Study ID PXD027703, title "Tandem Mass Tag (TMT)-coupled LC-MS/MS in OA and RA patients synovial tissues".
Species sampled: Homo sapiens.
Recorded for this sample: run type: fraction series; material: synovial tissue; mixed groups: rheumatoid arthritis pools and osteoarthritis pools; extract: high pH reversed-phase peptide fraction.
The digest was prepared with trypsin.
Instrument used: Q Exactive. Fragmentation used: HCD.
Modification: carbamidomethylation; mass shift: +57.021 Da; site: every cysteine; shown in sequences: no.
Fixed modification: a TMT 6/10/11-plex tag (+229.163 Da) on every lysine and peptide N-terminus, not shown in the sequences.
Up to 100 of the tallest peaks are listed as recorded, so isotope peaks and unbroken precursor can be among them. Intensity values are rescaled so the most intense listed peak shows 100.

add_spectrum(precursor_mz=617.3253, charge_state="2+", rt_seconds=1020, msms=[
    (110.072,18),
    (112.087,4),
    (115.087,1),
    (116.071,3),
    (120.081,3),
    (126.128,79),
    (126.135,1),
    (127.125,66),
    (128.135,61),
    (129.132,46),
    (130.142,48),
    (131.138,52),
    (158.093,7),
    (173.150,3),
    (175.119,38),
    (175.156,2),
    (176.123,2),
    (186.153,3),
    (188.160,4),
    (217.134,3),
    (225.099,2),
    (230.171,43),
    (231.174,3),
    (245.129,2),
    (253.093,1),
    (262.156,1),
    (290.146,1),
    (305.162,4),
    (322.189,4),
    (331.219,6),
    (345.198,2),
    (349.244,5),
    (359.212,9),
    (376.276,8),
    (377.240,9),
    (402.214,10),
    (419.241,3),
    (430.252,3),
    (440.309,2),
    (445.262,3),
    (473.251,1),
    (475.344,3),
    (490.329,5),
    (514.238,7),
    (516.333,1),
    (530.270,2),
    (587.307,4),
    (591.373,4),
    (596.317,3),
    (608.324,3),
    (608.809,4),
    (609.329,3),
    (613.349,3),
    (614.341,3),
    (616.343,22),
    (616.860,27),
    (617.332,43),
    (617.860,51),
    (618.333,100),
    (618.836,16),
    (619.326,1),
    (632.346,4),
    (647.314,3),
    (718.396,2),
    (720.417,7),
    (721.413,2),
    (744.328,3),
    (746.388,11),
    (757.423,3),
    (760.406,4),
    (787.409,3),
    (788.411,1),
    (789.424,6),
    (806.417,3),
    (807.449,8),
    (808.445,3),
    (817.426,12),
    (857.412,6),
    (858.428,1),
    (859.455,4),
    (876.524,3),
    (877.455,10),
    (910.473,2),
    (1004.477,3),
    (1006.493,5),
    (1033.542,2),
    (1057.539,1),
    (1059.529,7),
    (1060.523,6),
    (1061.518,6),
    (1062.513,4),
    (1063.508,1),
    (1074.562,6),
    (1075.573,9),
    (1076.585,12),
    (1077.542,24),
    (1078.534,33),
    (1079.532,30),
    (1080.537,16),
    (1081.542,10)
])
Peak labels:
175.119: y1
290.146: y2
514.238: y4
744.328: y6
857.412: y7
377.240: b1
490.329: b2
591.373: b3
720.417: b4
807.449: b5
1059.529: b7
530.270: b7^2+
158.093: y1-17
349.244: a1
608.324: precursor-18^2+
608.809: precursor-17^2+
110.072: Imm-H
112.087: Imm-R-17
120.081: Imm-F
230.171: intact tag
126.128: tag reporter
126.135: tag reporter
127.125: tag reporter
128.135: tag reporter
129.132: tag reporter
130.142: tag reporter
131.138: tag reporter
176.123: y1 M+1
231.174: intact tag M+1
Hits:
1) FLTESHDR	99%
Modifications: only the fixed ones; Explained intensity: 47%; Bonds covered: 7 of 7; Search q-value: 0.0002; Source protein: Serine protease HTRA1 (HTRA1, Q92743); Protein positions: 363-370; Precursor neutral mass: 1232.636 Da; Order not shown by the fragments: none